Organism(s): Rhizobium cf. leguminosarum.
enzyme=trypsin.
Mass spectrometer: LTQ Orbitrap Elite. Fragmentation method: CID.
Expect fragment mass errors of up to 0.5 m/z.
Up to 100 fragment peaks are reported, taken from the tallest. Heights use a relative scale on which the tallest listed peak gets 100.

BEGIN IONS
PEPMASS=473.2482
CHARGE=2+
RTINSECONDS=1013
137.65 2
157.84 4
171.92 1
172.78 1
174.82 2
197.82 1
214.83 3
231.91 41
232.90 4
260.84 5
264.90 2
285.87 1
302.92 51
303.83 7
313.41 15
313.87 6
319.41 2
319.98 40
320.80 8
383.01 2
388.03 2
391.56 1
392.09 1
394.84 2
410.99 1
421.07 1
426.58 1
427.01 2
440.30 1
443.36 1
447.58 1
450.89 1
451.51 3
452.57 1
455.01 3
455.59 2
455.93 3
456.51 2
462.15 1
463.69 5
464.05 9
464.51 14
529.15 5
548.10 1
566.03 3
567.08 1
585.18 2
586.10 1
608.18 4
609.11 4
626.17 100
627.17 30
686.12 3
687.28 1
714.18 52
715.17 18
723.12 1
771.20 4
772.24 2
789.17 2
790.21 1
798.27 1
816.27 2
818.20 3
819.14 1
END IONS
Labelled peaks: [(231.91, "y2 +GR"), (529.15, "y5 +PAE"), (264.90, "y5++"), (626.17, "y6 +P"), (313.41, "y6++"), (319.98, "b2 +YR"), (714.18, "b6"), (771.20, "b7 +G"), (608.18, "y6-H2O"), (302.92, "b2-NH3"), (686.12, "a6"), (464.05, "precursor-H2O++"), (627.17, "y6 iso1"), (715.17, "b6 iso1"), (772.24, "b7 iso1")]
Sequences that fit:
* YRPPAEGR 95%
Modified residues: none
Error: -1.0 ppm
Matched intensity: 75%
Observed mass: 944.482 Da